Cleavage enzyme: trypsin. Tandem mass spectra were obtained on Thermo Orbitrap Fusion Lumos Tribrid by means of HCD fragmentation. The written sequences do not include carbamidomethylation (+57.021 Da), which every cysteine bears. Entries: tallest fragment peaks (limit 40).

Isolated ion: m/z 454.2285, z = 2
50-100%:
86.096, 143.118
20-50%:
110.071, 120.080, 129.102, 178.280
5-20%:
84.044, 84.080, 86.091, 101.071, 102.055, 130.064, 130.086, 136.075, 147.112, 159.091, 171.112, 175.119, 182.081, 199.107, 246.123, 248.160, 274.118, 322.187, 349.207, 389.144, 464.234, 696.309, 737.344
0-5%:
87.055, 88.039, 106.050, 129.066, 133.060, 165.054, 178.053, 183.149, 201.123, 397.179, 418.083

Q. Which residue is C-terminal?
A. K, that is, lysine.

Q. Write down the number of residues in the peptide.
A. Number of residues: 8.

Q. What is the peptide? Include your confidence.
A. GLSWDTTK (prob. 0.99)

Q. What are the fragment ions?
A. 84.080 K-NH3 immonium, 86.096 L/I immonium, 88.039 D immonium, 129.102 y1-H2O+, 130.086 y1-NH3+, 143.118 a2+, 147.112 y1+, 159.091 W immonium, 171.112 b2+, 201.123 int(LS), 246.123 int(SW-CO), 248.160 y2+, 274.118 int(SW), 349.207 y3+, 389.144 int(SWD), 464.234 y4+, 737.344 y6+

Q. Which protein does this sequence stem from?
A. Heterogeneous nuclear ribonucleoprotein D0 (HNRNPD, Q14103), residues 103 to 110.

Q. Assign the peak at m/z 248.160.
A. m/z 248.160 is labelled y2+, which refers to the last 2 residues (TK), charge 1+.